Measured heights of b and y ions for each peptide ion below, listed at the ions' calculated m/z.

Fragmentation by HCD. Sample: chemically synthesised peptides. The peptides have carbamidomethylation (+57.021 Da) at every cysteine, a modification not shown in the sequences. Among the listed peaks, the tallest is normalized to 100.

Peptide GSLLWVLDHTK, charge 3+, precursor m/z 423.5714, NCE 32
145.061	23	b2+
147.113	50	y1+
193.113	3	y3++
248.160	18	y2+
307.169	5	y5++
356.703	3	y6++
371.229	2	b4+
385.219	50	y3+
449.743	11	y7++
500.246	40	y4+
506.285	4	y8++
557.308	2	b5+
613.330	100	y5+
712.399	97	y6+
898.478	33	y7+
1011.562	2	y8+

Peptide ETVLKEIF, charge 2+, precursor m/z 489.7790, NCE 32
166.086	100	y1+
231.098	8	b2+
279.170	5	y2+
330.166	5	b3+
536.308	31	y4+
571.345	5	b5+
649.392	20	y5+
700.388	12	b6+
748.460	6	y6+
813.472	3	b7+

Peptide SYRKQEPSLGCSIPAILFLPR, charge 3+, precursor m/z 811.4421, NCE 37
175.119	3	y1+
272.172	9	y2+
385.256	4	y3+
396.704	1	b6++
407.204	4	b3+
445.230	1	b7++
463.795	2	y8++
488.746	3	b8++
532.324	11	y4+
535.299	3	b4+
545.288	3	b9++
573.799	2	b10++
645.408	15	y5+
653.814	3	b11++
663.357	3	b5+
697.330	4	b12++
758.492	12	y6+
792.400	12	b6+
829.529	10	y7+
889.453	1	b7+
926.582	100	y8+
976.485	3	b8+
1039.666	3	y9+
1089.569	2	b9+
1126.698	6	y10+
1146.590	3	b10+
1286.729	2	y11+
1343.750	5	y12+
1393.653	2	b12+
1506.737	1	b13+

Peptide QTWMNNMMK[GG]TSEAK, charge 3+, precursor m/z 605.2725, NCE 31
147.113	37	y1+
218.150	53	y2+
230.114	17	b2+
347.193	10	y3+
389.209	14	y6++
434.225	38	y4+
454.729	22	y7++
520.249	10	y8++
535.272	100	y5+
577.271	21	y9++
634.292	18	y10++
699.812	20	y11++
775.319	14	b6+
777.410	100	y6+
792.852	8	y12++
908.451	97	y7+
1039.491	25	y8+
1153.534	13	y9+
1267.577	8	y10+

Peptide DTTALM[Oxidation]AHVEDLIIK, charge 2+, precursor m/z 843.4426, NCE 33
147.113	75	y1+
217.082	12	b2+
260.197	100	y2+
318.130	15	b3+
373.281	16	y3+
389.167	44	b4+
483.785	6	y8++
486.365	36	y4+
502.251	22	b5+
519.303	5	y9++
543.250	3	b10++
592.821	20	y10++
600.764	12	b11++
601.392	10	y5+
657.306	11	b12++
684.881	21	y12++
713.848	3	b13++
720.323	5	b7+
730.435	23	y6+
735.405	21	y13++
785.929	10	y14++
857.382	19	b8+
956.451	18	b9+
966.562	48	y8+
1037.599	44	y9+
1085.493	9	b10+
1184.634	28	y10+
1200.520	45	b11+
1297.718	14	y11+
1313.604	50	b12+
1368.755	7	y12+
1426.688	37	b13+
1469.803	2	y13+
1539.772	7	b14+

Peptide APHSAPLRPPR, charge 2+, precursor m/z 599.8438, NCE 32
169.097	4	b2+
175.119	13	y1+
272.172	4	y2+
306.156	14	b3+
369.224	25	y3+
393.188	7	b4+
403.753	3	y7++
447.269	5	y8++
464.225	8	b5+
515.799	100	y9++
525.326	4	y4+
564.325	35	y10++
735.462	23	y6+
806.500	10	y7+
830.463	16	b8+
893.532	18	y8+
1030.590	11	y9+

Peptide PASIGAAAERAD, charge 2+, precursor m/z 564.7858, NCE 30
169.097	45	b2+
256.129	51	b3+
361.183	5	y3+
369.213	13	b4+
426.235	3	b5+
437.225	1	y9++
462.749	4	b10++
490.226	6	y4+
497.272	4	b6+
498.267	5	b11++
561.263	17	y5+
568.309	3	b7+
632.300	26	y6+
703.337	21	y7+
760.358	100	y8+
873.442	19	y9+
960.474	50	y10+
1031.512	18	y11+

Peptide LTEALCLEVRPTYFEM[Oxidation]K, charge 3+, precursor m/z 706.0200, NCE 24
147.113	3	y1+
215.139	74	b2+
294.148	9	y2+
344.182	11	b3+
415.219	25	b4+
528.303	6	b5+
544.266	8	y8++
570.259	2	y4+
593.318	5	b10++
593.800	14	y9++
658.321	18	y10++
688.333	5	b6+
714.863	22	y11++
794.879	58	y12++
851.421	46	y13++
886.939	55	y14++
931.423	6	y7+
951.460	100	y15++
1001.984	29	y16++

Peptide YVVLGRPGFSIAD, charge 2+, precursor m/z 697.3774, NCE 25
134.045	5	y1+
205.082	26	y2+
263.139	100	b2+
318.166	3	y3+
362.207	55	b3+
405.198	3	y4+
475.292	10	b4+
495.282	1	b9++
516.777	3	y10++
532.313	1	b5+
538.798	10	b10++
566.311	21	y11++
595.340	11	b11++
615.846	2	y12++
630.859	14	b12++
688.414	28	b6+
706.341	24	y7+
842.488	1	b8+
862.442	5	y8+
919.463	72	y9+
989.557	8	b9+
1032.547	56	y10+
1076.589	14	b10+
1131.616	71	y11+
1189.673	14	b11+
1230.684	2	y12+

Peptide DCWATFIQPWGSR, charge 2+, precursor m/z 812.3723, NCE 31
175.119	12	y1+
262.151	3	y2+
276.065	73	b2+
319.172	12	y3+
462.144	28	b3+
505.252	4	y4+
533.181	14	b4+
546.285	2	y9++
602.305	100	y5+
634.229	6	b5+
730.363	54	y6+
781.297	6	b6+
843.447	59	y7+
894.381	3	b7+
990.516	50	y8+
1091.563	71	y9+
1162.600	51	y10+
1348.680	17	y11+

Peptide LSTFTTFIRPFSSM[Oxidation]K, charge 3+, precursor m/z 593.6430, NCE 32
147.113	22	y1+
201.123	43	b2+
294.148	15	y2+
302.171	3	b3+
356.670	1	y6++
381.180	6	y3+
434.721	4	y7++
449.239	1	b4+
468.212	7	y4+
491.263	8	y8++
550.287	2	b5+
564.797	20	y9++
615.321	46	y10++
665.845	100	y11++
712.333	21	y6+
739.379	56	y12++
789.903	65	y13++
833.419	62	y14++
868.435	17	y7+
981.519	14	y8+
1128.587	13	y9+
1229.635	12	y10+
1330.682	10	y11+